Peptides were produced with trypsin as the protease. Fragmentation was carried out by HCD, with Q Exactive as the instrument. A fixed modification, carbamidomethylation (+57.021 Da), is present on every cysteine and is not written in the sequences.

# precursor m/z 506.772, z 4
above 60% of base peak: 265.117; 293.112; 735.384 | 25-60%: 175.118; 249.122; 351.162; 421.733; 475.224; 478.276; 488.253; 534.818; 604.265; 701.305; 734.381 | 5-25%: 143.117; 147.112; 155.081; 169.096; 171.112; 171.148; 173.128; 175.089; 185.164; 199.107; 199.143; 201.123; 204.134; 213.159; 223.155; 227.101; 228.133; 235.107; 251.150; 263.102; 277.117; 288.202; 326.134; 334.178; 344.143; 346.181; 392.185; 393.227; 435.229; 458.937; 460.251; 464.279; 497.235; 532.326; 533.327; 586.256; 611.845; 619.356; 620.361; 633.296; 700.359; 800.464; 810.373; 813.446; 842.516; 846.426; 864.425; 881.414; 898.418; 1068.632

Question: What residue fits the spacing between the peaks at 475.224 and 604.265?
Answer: A gap of 129.041 fits glutamate (E), residue mass 129.043.

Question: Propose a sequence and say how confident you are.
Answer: HILNLGHGILPGTPEENGR
Conf.: 99%

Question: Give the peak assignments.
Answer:
  175.118 y1
  223.155 a2
  251.150 b2
  346.181 y3
  351.162 y6²⁺
  393.227 b7²⁺
  421.733 b8²⁺
  475.224 y4
  478.276 b4
  534.818 b10²⁺
  586.256 y5-H2O
  604.265 y5
  1068.632 b10

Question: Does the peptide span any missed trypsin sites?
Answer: No missed cleavages.

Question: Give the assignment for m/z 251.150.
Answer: You are looking at b2 at m/z 251.150, which corresponds to the first 2 residues (HI), charge 1+.